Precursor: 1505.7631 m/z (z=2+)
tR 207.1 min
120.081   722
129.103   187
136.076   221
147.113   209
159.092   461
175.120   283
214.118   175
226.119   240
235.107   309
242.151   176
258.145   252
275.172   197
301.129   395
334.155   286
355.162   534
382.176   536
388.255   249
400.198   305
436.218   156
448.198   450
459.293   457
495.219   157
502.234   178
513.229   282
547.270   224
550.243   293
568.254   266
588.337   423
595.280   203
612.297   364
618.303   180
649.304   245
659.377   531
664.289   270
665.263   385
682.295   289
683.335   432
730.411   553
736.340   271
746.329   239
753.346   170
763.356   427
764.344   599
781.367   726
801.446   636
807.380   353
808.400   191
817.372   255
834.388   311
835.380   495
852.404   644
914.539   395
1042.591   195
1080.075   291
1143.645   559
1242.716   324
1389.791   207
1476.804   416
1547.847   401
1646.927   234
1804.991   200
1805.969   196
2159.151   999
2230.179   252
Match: SFFWNVAPGAESAVASFVTQLAAAEALQK
ID confidence: 99%
Chemical formula: C139H208N34O41
Mass error: -4.0 ppm
Explained intensity: 81%
Bonds covered: 23 of 28
Protein's organism: Homo sapiens
Residues the ladder does not order: S1-F2, P8-E11, S12-A13
Ion assignments: 147.113 [y(1)+]; 275.172 [y(2)+]; 388.255 [y(3)+]; 459.293 [y(4)+]; 588.337 [y(5)+]; 659.377 [y(6)+]; 730.411 [y(7)+]; 801.446 [y(8)+]; 914.539 [y(9)+]; 1042.591 [y(10)+]; 1143.645 [y(11)+]; 1242.716 [y(12)+]; 1389.791 [y(13)+]; 1476.804 [y(14)+]; 1547.847 [y(15)+]; 1646.927 [y(16)+]; 1804.991 [y(18)+]; 2159.151 [y(22)+]; 1080.075 [y(22)++]; 2230.179 [y(23)+]; 235.107 [b(2)+]; 382.176 [b(3)+]; 568.254 [b(4)+]; 682.295 [b(5)+]; 781.367 [b(6)+]; 852.404 [b(7)+]; 129.103 [y(1)-H2O+]; 258.145 [y(2)-NH3+]; 550.243 [b(4)-H2O+]; 664.289 [b(5)-H2O+]; 665.263 [b(5)-NH3+]; 763.356 [b(6)-H2O+]; 764.344 [b(6)-NH3+]; 834.388 [b(7)-H2O+]; 835.380 [b(7)-NH3+]; 214.118 [internal NV]; 226.119 [internal APG]; 242.151 [internal QL]; 301.129 [internal WN]; 334.155 [internal FW]; 355.162 [internal PGAE]; 400.198 [internal WNV]; 448.198 [internal FWN]; 513.229 [internal PGAESA]; 547.270 [internal FWNV]; 120.081 [F immonium]; 159.092 [W immonium]

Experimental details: The specimen is from Homo sapiens. Digestion was done with trypsin. The fragments were produced by HCD.